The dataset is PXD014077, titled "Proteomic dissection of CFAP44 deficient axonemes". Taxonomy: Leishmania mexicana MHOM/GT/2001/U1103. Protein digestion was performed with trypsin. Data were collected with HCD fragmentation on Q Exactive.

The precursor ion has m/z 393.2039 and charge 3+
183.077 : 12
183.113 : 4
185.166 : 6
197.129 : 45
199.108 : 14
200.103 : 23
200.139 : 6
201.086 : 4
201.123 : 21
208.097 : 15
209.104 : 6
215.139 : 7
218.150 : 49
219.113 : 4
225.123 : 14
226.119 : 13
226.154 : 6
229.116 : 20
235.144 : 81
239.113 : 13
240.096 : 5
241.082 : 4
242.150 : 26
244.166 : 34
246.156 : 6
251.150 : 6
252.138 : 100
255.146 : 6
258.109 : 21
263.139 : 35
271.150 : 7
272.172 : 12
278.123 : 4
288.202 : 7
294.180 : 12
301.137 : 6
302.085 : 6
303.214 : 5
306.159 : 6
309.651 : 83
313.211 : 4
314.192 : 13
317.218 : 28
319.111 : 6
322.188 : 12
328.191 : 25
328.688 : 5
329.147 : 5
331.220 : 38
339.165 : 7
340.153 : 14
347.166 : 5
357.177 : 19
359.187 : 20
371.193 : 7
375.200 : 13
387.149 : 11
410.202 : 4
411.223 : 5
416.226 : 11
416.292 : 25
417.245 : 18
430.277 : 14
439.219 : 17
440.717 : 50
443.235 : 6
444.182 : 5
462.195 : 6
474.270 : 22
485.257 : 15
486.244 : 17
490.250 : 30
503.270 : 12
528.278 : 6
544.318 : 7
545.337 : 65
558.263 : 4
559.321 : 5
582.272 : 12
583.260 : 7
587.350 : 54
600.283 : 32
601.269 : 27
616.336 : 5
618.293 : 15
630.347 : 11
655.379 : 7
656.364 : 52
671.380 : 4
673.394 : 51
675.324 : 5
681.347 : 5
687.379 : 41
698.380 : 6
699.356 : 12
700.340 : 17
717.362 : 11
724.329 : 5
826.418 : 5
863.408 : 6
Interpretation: TPVYVN(+0.98)GDRR
Confidence: firm, 99%
Mods: deamidation on N6 | Elemental formula: C50H80N16O17 | Calculated mass: 1176.5887 Da | Mass error: +1.0 ppm | Share of listed intensity explained: 31% | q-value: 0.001 | Source protein: Dynein heavy chain (LMXM_33_3880, E9B5I1) | Location: 4600-4609 | Order taken from the database: T1-P2, G7-D8
Ion assignments: 252.138 = y4^2 | 309.651 = y5^2 | 440.717 = y7^2 | 331.220 = y2 | 600.283 = y5-18 | 490.250 = y8^2 | 601.269 = y5-17 | 359.187 = y6^2 | 700.340 = y6-17 | 486.244 = y4-17 | 618.293 = y5 | 485.257 = y4-18 | 199.108 = b2 | 314.192 = y2-17 | 699.356 = y6-18 | 503.270 = y4 | 387.149 = VN(+0.98)GD internal | 717.362 = y6 | 301.137 = y5-17^2 | 863.408 = y7-17 | 444.182 = N(+0.98)GDR internal | 313.211 = y2-18